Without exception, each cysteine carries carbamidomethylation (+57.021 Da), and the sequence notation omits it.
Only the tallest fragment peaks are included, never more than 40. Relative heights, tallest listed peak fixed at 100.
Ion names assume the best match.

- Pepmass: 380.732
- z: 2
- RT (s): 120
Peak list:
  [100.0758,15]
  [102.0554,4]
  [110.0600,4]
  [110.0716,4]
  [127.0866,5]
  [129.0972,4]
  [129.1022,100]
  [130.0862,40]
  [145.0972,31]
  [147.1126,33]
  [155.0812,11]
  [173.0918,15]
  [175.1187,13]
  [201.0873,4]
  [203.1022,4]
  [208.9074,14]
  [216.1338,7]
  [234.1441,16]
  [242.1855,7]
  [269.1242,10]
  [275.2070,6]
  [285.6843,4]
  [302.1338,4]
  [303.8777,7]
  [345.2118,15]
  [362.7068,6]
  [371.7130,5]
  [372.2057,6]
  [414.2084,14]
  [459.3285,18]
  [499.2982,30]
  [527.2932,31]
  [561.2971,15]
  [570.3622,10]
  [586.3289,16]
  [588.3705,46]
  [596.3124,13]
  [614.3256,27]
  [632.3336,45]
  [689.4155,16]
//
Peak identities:
| m/z | ion |
|---|---|
| 147.1126 | y1 |
| 275.2070 | y2 |
| 459.3285 | y4 |
| 588.3705 | y5 |
| 689.4155 | y6 |
| 345.2118 | y6++ |
| 173.0918 | b2 |
| 302.1338 | b3 |
| 129.1022 | y1-H2O |
| 130.0862 | y1-NH3 |
| 570.3622 | y5-H2O |
| 285.6843 | y5-H2O++ |
| 155.0812 | b2-H2O |
| 145.0972 | a2 |
| 102.0554 | immonium E |
Sequences that fit: {"ATEALKK": 0.98}
PTMs: none | Theoretical neutral mass: 759.4491 Da | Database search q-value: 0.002 | Neutral mass: 759.449 Da

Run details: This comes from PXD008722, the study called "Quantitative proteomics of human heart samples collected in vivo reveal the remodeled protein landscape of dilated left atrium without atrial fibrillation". Organism of origin: Homo sapiens. The sample: material: right atrium biopsy; clinical group: mitral valve regurgitation; fraction: 5. Digestion enzyme: trypsin. Instrument: Q Exactive (fragmentation by HCD).